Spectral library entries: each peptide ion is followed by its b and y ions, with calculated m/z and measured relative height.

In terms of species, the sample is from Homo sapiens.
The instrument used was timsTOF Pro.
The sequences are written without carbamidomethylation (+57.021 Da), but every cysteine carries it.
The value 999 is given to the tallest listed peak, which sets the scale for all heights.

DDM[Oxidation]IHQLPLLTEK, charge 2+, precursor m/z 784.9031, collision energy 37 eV
276.155	786	y2+
377.203	574	y3+
378.097	553	b3+
490.287	648	y4+
491.181	872	b4+
603.371	244	y5+
628.240	999	b5+
700.424	638	y6+
756.298	691	b6+
813.508	446	y7+
869.382	924	b7+
941.567	500	y8+
966.435	404	b8+
1078.625	383	y9+
1079.519	234	b9+
1192.603	255	b10+
1422.693	106	b12+

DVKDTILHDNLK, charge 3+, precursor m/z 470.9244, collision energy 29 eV
260.197	368	y2+
313.666	315	y5++
343.198	473	b3+
458.225	96	b4+
489.267	561	y4+
519.267	535	b9++
534.788	438	y9++
559.272	412	b5+
576.288	999	b10++
598.835	552	y10++
626.326	508	y5+
672.356	438	b6+
739.410	333	y6+
785.440	430	b7+
953.541	491	y8+
1068.568	587	y9+

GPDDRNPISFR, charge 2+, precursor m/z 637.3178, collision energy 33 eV
409.219	397	y3+
522.303	424	y4+
541.237	999	b5+
619.356	944	y5+
655.279	602	b6+
733.399	356	y6+
865.416	684	b8+
952.448	780	b9+
1099.517	766	b10+
1119.554	780	y9+

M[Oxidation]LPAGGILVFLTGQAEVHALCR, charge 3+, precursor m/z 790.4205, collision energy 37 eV
335.150	641	y2+
358.180	394	b3+
429.217	458	b4+
448.234	367	y3+
478.243	586	y8++
486.238	440	b5+
519.271	798	y4+
542.272	586	y9++
570.783	614	y10++
621.306	522	y11++
656.330	504	y5+
656.344	623	b7+
677.848	706	y12++
751.383	376	y13++
755.398	532	y6+
769.428	999	b8+
800.917	339	y14++
857.459	907	y15++
868.496	504	b9+
884.441	559	y7+
942.512	376	y17++
955.478	321	y8+
971.022	183	y18++
1006.541	550	y19++
1055.067	889	y20++
1083.536	586	y9+
1111.609	211	y21++
1140.558	348	y10+
1241.606	302	y11+
1501.758	202	y13+

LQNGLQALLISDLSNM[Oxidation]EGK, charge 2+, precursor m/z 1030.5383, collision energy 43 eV
242.150	494	b2+
333.177	471	y3+
356.193	999	b3+
526.298	390	b5+
594.255	356	y5+
654.357	896	b6+
681.287	253	y6+
725.394	264	b7+
794.371	264	y7+
838.478	517	b8+
909.398	459	y8+
996.430	356	y9+
1064.646	700	b10+
1109.514	505	y10+
1222.598	402	y11+

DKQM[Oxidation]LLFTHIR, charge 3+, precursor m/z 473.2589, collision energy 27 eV
244.129	151	b2+
260.115	131	b4++
288.203	192	y2+
337.193	175	y5++
372.188	162	b3+
373.199	138	b6++
425.262	327	y3+
519.223	151	b4+
523.794	101	y8++
526.310	999	y4+
632.307	321	b5+
651.871	99	y10++
673.378	767	y5+
745.391	172	b6+
786.462	246	y6+
892.460	185	b7+
899.546	19	y7+

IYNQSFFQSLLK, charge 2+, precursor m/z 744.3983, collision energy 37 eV
277.155	944	b2+
460.313	602	y4+
519.256	671	b4+
588.372	999	y5+
606.288	493	b5+
735.440	438	y6+
753.357	602	b6+
882.508	424	y7+
969.540	972	y8+
1115.516	684	b9+
1211.642	452	y10+

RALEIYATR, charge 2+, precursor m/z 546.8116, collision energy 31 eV
341.230	459	b3+
470.272	827	b4+
510.267	562	y4+
583.356	999	b5+
623.351	666	y5+
746.420	655	b6+
752.394	333	y6+
817.457	609	b7+
865.478	276	y7+
918.504	528	b8+
936.515	597	y8+

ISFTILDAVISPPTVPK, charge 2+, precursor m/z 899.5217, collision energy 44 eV
244.166	542	y2+
343.234	462	y3+
348.192	231	b3+
444.282	215	y4+
449.239	500	b4+
541.334	258	y5+
562.324	462	b5+
638.387	929	y6+
675.408	317	b6+
725.419	677	y7+
790.435	220	b7+
838.503	999	y8+
861.472	177	b8+
937.572	381	y9+
960.540	236	b9+
1008.609	252	y10+
1073.624	210	b10+
1123.636	140	y11+
1160.656	140	b11+
1236.720	226	y12+
1349.804	365	y13+

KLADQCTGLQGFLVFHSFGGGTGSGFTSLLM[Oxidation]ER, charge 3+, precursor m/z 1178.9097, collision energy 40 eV
304.162	495	y2+
313.223	228	b3+
428.250	999	b4+
451.197	495	y3+
556.309	371	b5+
564.281	371	y4+
660.324	266	b12++
716.340	295	b6+
716.866	609	b13++
764.397	95	y6+
766.401	400	b14++
817.387	95	b7+
839.935	380	b15++
860.404	504	y17++
865.445	219	y7+
874.409	209	b8+
908.464	495	b16++
928.933	238	y18++
951.980	466	b17++
987.493	523	b9+
1002.468	209	y19++
1012.513	304	y8+
1025.514	438	b18++
1054.025	628	b19++
1069.535	409	y9+
1108.544	466	y21++
1115.551	761	b10+
1156.567	95	y10+
1161.570	457	b22++
1182.078	247	y22++
1210.589	257	y23++
1213.588	200	y11+
1233.597	171	b24++
1274.618	571	y24++
1314.636	447	y12+
1319.641	266	b12+
1331.160	371	y25++
1359.671	114	y26++
1371.657	333	y13+
1410.195	333	y27++
1428.679	342	y14+
1429.682	314	b28++
1432.725	95	b13+
1485.700	219	y15+
1554.239	704	y29++
1647.271	285	y31++
1680.805	828	b32++

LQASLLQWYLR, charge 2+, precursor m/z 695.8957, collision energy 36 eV
242.150	524	b2+
313.187	633	b3+
400.219	485	b4+
451.266	514	y3+
626.387	514	b6+
637.346	583	y4+
754.446	356	b7+
765.404	999	y5+
878.488	564	y6+
940.525	514	b8+
991.572	267	y7+
1078.604	554	y8+
1103.588	356	b9+
1149.641	663	y9+

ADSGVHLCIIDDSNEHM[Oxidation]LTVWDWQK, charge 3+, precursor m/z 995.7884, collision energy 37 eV
430.193	672	b5+
461.251	413	y3+
567.252	528	b6+
576.278	653	y4+
680.329	999	y10++
680.336	778	b7+
861.425	528	y6+
882.386	375	b16++
1012.446	557	b18++
1066.535	279	b10+
1075.557	240	y8+
1112.504	106	b20++
1181.562	115	b11+
1210.057	624	y19++
1263.057	230	b22++